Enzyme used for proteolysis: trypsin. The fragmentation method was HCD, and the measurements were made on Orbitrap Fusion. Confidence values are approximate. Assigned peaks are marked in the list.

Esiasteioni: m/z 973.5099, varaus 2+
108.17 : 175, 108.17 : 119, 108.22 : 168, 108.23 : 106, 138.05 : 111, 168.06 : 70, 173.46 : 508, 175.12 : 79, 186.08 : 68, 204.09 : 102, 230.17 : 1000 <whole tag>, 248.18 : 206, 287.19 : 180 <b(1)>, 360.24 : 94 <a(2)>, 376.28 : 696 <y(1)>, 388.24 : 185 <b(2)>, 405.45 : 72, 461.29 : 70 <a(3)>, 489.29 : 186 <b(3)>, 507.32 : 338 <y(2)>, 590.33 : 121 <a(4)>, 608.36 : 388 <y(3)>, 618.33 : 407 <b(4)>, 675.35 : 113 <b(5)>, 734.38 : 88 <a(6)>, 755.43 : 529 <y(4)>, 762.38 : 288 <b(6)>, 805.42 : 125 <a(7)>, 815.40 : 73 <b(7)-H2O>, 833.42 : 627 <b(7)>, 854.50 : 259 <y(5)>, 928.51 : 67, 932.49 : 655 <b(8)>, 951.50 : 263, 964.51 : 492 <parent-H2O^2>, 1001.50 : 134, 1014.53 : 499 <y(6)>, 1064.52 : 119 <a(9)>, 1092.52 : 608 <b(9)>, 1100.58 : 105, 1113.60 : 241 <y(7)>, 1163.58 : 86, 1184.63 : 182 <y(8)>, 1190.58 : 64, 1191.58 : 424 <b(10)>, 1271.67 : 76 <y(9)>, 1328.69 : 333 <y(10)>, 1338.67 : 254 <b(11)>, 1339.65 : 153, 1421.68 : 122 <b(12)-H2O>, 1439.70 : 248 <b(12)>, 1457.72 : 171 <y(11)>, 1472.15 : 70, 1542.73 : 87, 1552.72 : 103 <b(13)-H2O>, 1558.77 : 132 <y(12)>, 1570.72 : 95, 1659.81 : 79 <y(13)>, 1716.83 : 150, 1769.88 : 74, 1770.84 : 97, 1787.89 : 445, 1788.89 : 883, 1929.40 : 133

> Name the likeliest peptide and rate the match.
[TMT6plex]-GTTEGSAVC[Carbamidomethyl]VFTMK[TMT6plex] (prob. 0.99)

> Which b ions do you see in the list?
b1, b2, b3, b4, b5, b6, b7, b8, b9, b10, b11 and b12.

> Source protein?
Semaphorin-4B (SEMA4B, Q9NPR2), residues 351 to 364.

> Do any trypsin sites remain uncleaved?
No missed sites.

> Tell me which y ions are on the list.
y1, y2, y3, y4, y5, y6, y7, y8, y9, y10, y11, y12 and y13.